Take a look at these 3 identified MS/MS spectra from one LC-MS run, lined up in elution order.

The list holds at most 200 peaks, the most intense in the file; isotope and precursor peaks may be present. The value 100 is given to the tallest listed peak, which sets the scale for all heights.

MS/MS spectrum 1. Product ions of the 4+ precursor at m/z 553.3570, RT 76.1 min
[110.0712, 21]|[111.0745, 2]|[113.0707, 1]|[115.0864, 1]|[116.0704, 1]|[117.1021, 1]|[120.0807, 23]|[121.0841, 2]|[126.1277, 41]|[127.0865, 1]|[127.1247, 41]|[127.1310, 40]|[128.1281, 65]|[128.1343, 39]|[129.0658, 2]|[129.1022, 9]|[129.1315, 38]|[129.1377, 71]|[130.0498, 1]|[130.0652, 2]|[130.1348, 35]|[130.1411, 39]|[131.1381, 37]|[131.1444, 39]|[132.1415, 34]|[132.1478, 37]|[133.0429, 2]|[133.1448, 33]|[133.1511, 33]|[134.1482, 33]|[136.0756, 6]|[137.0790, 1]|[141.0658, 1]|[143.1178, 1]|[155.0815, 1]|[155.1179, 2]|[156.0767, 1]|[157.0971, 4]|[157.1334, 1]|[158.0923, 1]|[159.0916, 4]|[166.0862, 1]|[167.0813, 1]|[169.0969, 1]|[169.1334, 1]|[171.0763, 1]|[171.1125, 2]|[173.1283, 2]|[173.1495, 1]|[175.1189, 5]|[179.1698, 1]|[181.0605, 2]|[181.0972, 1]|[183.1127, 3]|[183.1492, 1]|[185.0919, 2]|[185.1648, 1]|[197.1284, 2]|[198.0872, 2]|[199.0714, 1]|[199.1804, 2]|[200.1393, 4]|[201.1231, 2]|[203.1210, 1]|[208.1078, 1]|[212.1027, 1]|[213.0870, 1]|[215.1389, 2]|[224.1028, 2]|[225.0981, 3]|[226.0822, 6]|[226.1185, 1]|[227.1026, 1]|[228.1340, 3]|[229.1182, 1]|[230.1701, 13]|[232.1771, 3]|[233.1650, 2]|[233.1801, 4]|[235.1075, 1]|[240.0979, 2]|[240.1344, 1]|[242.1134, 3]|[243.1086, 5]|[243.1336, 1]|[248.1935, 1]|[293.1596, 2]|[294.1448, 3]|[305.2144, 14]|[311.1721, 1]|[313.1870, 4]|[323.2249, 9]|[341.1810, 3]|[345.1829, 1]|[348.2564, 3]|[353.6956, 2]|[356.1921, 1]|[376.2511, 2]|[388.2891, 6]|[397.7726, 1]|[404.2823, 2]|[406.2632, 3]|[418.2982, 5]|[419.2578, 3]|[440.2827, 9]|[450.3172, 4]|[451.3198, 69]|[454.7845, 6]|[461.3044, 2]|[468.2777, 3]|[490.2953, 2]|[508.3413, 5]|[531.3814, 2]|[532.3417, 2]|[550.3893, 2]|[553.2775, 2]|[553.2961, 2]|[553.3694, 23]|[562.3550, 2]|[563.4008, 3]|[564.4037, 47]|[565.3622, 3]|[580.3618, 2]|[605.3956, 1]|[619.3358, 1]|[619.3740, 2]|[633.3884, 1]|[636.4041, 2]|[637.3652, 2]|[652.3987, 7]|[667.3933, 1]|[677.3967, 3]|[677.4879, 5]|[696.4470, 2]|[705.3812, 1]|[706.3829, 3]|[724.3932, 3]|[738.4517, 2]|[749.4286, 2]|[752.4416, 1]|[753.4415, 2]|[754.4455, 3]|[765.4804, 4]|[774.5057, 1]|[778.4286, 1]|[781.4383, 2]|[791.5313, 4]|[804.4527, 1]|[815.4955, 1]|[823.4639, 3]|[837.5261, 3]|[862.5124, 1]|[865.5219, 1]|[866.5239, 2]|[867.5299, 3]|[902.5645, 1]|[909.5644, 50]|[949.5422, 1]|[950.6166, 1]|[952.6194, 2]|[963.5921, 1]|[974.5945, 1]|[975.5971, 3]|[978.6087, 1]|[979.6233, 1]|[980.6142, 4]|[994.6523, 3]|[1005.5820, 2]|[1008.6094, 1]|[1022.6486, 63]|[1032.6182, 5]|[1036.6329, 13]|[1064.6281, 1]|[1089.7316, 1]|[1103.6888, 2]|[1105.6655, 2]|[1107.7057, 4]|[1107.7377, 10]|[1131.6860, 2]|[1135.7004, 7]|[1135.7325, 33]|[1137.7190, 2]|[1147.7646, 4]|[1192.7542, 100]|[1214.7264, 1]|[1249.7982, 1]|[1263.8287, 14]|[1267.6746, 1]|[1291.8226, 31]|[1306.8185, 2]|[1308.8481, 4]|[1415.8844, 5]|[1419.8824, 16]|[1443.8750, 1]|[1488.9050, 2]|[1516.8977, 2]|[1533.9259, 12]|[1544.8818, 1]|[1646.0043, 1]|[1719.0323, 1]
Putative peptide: (+304.21)-GK(+304.21)DLIGVQNLLK(+304.21) (0.99)
Peak assignments:
reporter 126.1277
reporter 127.1247
reporter 127.1310
reporter 128.1281
reporter 128.1343
GV-CO internal 129.1022
reporter 129.1315
reporter 129.1377
reporter 130.1348
reporter 130.1411
reporter 131.1381
reporter 131.1444
reporter 132.1415
reporter 132.1478
reporter 133.1448
reporter 133.1511
reporter 134.1482
IG-CO internal 143.1178
GV internal 157.0971
IG internal 171.1125
VQ-CO internal 200.1393
DL-CO internal 201.1231
VQ internal 228.1340
DL internal 229.1182
QN internal 243.1086
whole tag 305.2144
QNL internal 356.1921
b2^2+ 397.7726
y1 451.3198
y2 564.4037
y3 677.4879
y4-NH3 774.5057
y4 791.5313
b10-NH3^2+ 815.4955
y5-NH3 902.5645
b3 909.5644
a4 994.6523
b4 1022.6486
a5 1107.7377
b5 1135.7325
b6 1192.7542
a7 1263.8287
b7 1291.8226
b8 1419.8824
b9-NH3 1516.8977
b9 1533.9259

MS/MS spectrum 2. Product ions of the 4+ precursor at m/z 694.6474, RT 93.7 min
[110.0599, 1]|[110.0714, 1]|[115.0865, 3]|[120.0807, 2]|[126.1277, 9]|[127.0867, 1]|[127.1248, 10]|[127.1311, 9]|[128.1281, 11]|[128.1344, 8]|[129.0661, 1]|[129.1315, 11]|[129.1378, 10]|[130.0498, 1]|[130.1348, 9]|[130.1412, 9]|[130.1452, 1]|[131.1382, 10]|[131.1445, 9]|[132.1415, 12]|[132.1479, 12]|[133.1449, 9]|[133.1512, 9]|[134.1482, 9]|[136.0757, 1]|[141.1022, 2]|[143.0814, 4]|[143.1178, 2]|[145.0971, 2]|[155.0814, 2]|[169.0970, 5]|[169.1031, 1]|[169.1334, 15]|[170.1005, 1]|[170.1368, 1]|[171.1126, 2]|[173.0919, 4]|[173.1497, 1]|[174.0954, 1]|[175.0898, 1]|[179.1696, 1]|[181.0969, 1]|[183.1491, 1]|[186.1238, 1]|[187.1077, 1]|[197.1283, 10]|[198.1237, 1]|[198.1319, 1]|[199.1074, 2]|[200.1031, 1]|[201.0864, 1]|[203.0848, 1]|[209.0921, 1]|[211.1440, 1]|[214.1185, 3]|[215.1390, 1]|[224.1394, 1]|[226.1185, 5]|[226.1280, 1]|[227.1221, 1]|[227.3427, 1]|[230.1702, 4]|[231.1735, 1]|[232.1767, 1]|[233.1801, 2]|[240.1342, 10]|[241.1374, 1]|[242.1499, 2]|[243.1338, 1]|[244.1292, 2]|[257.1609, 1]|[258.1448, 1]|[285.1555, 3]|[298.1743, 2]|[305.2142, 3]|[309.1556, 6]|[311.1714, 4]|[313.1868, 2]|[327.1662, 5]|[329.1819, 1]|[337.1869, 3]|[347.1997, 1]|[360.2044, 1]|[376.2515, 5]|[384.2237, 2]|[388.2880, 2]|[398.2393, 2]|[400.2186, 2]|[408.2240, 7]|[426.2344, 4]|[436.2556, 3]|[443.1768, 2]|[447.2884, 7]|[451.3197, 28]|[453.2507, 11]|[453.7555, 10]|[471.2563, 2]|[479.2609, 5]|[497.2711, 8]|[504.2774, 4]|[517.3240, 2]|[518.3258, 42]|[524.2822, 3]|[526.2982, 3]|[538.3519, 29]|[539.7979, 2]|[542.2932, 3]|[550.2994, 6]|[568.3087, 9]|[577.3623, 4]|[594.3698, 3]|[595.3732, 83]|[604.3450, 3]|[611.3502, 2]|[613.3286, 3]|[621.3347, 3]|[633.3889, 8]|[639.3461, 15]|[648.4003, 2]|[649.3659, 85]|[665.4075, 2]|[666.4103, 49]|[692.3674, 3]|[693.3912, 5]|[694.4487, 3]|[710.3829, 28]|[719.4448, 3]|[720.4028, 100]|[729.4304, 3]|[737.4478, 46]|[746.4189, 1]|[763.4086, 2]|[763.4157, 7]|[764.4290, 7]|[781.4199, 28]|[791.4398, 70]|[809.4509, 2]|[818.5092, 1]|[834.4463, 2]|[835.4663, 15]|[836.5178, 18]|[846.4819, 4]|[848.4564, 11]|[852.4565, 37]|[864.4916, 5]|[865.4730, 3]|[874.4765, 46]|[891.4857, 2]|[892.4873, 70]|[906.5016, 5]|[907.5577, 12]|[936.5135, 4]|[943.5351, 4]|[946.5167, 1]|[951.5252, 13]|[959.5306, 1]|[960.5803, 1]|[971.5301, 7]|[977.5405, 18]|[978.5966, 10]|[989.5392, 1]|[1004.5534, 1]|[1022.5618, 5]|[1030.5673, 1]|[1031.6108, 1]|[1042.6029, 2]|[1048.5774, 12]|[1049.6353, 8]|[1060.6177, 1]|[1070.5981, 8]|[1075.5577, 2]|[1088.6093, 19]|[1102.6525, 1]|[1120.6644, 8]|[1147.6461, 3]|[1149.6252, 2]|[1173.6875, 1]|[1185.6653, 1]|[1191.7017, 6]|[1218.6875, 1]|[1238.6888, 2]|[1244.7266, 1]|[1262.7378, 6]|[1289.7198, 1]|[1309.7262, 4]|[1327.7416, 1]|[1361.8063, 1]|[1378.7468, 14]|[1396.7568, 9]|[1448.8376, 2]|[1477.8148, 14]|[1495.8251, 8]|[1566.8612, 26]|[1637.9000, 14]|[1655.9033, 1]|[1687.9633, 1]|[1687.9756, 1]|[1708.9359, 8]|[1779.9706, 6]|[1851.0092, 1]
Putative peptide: (+304.21)-AAAMAATPVPAASVAAAAAAVAAGSK(+304.21) (0.99)
Peak assignments:
AA-CO internal 115.0865
reporter 126.1277
reporter 127.1248
reporter 127.1311
reporter 128.1281
reporter 128.1344
AG internal 129.0661
reporter 129.1315
reporter 129.1378
reporter 130.1348
reporter 130.1412
reporter 130.1452
reporter 131.1382
reporter 131.1445
reporter 132.1415
reporter 132.1479
reporter 133.1449
reporter 133.1512
reporter 134.1482
PA-CO internal 141.1022
AA internal 143.0814
VA-CO internal 143.1178
AT-CO internal 145.0971
AT-H2O internal 155.0814
PA internal 169.0970
PV-CO internal 169.1334
PA internal isotope 170.1005
PV-CO internal isotope 170.1368
VA internal 171.1126
AT internal 173.0919
AT internal isotope 174.0954
AM-CO internal 175.0898
TP-H2O internal 181.0969
SV internal 187.1077
PV internal 197.1283
PV internal isotope 198.1319
TP internal 199.1074
AAG internal 200.1031
AM internal 203.0848
AAA internal 214.1185
AAT-H2O internal 226.1185
AAT-H2O internal isotope 227.1221
PAA internal 240.1342
PAA internal isotope 241.1374
VAA internal 242.1499
AAT internal 244.1292
ASV internal 258.1448
AAAA internal 285.1555
TPV internal 298.1743
whole tag 305.2142
VAAA internal 313.1868
PAAS internal 327.1662
AASV internal 329.1819
b1 376.2515
PAASV internal 426.2344
PVPAA internal 436.2556
b2 447.2884
y1 451.3197
PAASVA internal 497.2711
b3 518.3258
y2 538.3519
y3-H2O 577.3623
y3 595.3732
y4-H2O 648.4003
b4 649.3659
y4 666.4103
b5 720.4028
y5 737.4478
b6 791.4398
y6-H2O 818.5092
y6 836.5178
a7 864.4916
b7-H2O 874.4765
b7 892.4873
y7 907.5577
y8-H2O 960.5803
b8-H2O 971.5301
y8 978.5966
b8 989.5392
y9-H2O 1031.6108
y9 1049.6353
a9 1060.6177
b9-H2O 1070.5981
b9 1088.6093
y10-H2O 1102.6525
y10 1120.6644
y11-H2O 1173.6875
b10 1185.6653
y11 1191.7017
b11-H2O 1238.6888
y12-H2O 1244.7266
y12 1262.7378
b12-H2O 1309.7262
b12 1327.7416
y13 1361.8063
b13-H2O 1396.7568
y14 1448.8376
b14-H2O 1495.8251
b15-H2O 1566.8612
b16-H2O 1637.9000
b16 1655.9033
y17 1687.9633
b17-H2O 1708.9359
b18-H2O 1779.9706
b19-H2O 1851.0092

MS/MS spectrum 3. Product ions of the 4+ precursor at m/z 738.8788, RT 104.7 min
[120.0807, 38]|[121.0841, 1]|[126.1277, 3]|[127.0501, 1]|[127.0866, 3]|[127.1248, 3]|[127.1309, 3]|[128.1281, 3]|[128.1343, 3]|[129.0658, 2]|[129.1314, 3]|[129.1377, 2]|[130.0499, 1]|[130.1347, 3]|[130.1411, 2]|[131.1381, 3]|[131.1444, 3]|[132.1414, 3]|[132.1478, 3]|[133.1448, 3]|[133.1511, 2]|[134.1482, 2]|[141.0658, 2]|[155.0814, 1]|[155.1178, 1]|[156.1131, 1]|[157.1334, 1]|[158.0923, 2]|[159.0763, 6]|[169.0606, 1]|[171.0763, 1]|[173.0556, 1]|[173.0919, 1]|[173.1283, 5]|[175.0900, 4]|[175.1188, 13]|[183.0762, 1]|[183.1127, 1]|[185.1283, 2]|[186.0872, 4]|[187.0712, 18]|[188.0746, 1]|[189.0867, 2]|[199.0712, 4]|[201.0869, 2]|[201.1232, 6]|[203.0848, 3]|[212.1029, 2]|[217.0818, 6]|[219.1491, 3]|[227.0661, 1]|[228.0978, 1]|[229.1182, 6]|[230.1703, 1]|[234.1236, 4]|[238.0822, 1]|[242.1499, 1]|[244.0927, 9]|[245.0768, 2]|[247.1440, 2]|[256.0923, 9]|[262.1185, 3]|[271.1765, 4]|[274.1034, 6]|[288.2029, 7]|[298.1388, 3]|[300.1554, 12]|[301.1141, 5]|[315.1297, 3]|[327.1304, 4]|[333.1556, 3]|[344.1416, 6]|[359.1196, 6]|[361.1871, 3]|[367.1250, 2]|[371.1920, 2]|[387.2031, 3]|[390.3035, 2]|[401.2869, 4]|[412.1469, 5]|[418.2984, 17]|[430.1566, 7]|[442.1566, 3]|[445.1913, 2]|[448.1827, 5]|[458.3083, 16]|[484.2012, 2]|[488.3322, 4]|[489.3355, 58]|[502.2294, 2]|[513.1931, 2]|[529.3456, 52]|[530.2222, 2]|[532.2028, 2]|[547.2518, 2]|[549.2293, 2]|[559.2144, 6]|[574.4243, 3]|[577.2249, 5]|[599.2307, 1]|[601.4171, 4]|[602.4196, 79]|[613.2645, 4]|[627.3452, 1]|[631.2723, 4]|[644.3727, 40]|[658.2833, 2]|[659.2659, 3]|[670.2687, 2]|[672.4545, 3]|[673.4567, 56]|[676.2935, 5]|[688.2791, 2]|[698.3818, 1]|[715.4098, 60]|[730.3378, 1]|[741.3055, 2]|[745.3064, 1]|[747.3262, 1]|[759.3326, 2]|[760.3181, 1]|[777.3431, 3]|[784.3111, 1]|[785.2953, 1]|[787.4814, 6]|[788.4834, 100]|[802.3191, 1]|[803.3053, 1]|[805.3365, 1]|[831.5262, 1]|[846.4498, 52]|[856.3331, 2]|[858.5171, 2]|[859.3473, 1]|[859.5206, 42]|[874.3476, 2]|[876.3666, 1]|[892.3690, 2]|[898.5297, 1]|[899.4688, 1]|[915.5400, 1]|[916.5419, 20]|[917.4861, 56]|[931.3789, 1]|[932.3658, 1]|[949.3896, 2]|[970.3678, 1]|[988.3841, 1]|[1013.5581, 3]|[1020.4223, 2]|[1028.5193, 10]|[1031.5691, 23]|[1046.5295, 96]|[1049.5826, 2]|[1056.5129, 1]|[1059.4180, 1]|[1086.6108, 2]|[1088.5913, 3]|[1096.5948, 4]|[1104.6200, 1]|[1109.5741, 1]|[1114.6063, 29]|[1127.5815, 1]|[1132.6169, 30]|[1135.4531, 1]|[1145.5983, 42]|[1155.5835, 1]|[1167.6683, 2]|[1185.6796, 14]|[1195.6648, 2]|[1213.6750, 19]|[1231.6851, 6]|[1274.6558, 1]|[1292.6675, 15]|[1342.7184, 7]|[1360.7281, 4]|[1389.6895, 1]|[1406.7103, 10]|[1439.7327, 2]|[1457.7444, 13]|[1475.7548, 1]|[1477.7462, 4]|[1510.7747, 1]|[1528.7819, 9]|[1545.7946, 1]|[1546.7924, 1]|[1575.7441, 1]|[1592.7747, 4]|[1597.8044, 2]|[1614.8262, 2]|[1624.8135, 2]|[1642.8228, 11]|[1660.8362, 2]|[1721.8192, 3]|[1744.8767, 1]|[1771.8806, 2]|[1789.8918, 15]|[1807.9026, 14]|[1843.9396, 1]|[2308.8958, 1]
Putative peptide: (+304.21)-LALADAGDTVEDANFVEAMADAGILR (0.99)
Peak assignments:
immonium F 120.0807
immonium F isotope 121.0841
reporter 126.1277
reporter 127.1248
reporter 127.1309
reporter 128.1281
reporter 128.1343
AG internal 129.0658
reporter 129.1314
reporter 129.1377
reporter 130.1347
reporter 130.1411
reporter 131.1381
reporter 131.1444
reporter 132.1414
reporter 132.1478
reporter 133.1448
reporter 133.1511
reporter 134.1482
AL-CO internal 157.1334
y1-NH3 158.0923
AD-CO internal 159.0763
GD internal 173.0556
EA-CO internal 173.0919
TV-CO internal 173.1283
AM-CO internal 175.0900
y1 175.1188
EA-H2O internal 183.0762
TV-H2O internal 183.1127
AL internal 185.1283
AN internal 186.0872
AD internal 187.0712
AD internal isotope 188.0746
DT-CO internal 189.0867
DT-H2O internal 199.0712
EA internal 201.0869
TV internal 201.1232
AM internal 203.0848
DT internal 217.0818
FV-CO internal 219.1491
ED-H2O internal 227.0661
VE internal 229.1182
NF-CO internal 234.1236
AGI internal 242.1499
DAG internal 244.0927
ED internal 245.0768
FV internal 247.1440
GDT-H2O internal 256.0923
NF internal 262.1185
y2-NH3 271.1765
GDT internal 274.1034
y2 288.2029
LAD internal 300.1554
DAN internal 301.1141
ADAG internal 315.1297
ANF internal 333.1556
DAGD internal 359.1196
NFV internal 361.1871
ALAD internal 371.1920
a1 390.3035
y3 401.2869
b1 418.2984
EDAN internal 430.1566
DTVE internal 445.1913
DANF internal 448.1827
y4 458.3083
b2 489.3355
y5 529.3456
a3 574.4243
b3 602.4196
y6-NH3 627.3452
y6 644.3727
b4 673.4567
y7-NH3 698.3818
y7 715.4098
b5 788.4834
a6 831.5262
y8 846.4498
b6 859.5206
b7-H2O 898.5297
y9-H2O 899.4688
b7 916.5419
y9 917.4861
b8-H2O 1013.5581
y10-H2O 1028.5193
b8 1031.5691
y10 1046.5295
a9 1104.6200
b9-H2O 1114.6063
y11-H2O 1127.5815
b9 1132.6169
y11 1145.5983
b10-H2O 1213.6750
b10 1231.6851
y12-H2O 1274.6558
y12 1292.6675
b11-H2O 1342.7184
b11 1360.7281
y13-NH3 1389.6895
y13 1406.7103
b12-H2O 1457.7444
b12 1475.7548
y14 1477.7462
b13-H2O 1528.7819
y15-NH3 1575.7441
y15 1592.7747
b14-H2O 1642.8228
b14 1660.8362
y16 1721.8192
b15-H2O 1789.8918
b15 1807.9026

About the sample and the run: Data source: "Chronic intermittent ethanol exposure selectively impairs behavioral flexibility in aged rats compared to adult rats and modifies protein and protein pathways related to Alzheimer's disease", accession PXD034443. Sample species: Rattus norvegicus. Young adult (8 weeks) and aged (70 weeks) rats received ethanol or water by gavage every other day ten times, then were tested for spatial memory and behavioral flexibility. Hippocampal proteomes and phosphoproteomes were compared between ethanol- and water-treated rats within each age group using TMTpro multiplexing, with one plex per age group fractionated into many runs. Sample conditions: material: hippocampus; time: young adult (8 weeks old at start); tmt mix: ethanol gavage and water gavage rats; fraction: 19. Digestion was done with trypsin. The measurements were made on Q Exactive HF.